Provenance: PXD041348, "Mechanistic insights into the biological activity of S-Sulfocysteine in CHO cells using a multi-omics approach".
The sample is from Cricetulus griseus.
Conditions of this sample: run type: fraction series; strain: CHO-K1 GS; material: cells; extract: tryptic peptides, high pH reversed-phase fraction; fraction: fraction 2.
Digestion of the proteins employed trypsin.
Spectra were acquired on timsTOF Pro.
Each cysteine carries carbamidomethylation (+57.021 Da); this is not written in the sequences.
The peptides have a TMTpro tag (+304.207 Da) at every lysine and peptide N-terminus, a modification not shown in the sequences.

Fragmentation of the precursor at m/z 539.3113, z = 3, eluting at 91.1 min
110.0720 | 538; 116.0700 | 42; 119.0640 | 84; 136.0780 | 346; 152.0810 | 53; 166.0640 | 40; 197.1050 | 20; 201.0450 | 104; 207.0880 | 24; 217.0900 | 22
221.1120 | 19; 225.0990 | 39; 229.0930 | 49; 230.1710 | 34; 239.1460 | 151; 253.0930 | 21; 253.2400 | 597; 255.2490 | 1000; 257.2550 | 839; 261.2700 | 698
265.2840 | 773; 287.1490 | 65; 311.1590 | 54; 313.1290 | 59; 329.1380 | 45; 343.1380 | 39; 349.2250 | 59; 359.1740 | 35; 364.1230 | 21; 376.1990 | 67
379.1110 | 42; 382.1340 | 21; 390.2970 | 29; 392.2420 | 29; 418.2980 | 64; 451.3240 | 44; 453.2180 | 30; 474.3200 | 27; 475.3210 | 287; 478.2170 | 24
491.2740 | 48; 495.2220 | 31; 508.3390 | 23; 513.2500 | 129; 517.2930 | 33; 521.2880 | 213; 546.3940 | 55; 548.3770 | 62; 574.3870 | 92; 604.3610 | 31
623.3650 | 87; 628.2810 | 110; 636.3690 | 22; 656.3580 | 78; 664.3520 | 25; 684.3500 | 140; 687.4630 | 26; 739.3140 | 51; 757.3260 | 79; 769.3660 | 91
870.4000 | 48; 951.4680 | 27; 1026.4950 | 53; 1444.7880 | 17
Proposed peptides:
* SEYPIVDGK | 55%
Measured neutral mass: 1614.912 Da
Peak labels: 451.32 [y1] | 508.34 [y2] | 623.37 [y3] | 392.24 [b1] | 521.29 [b2] | 684.35 [b3] | 656.36 [a3] | 136.08 [imm(Y)]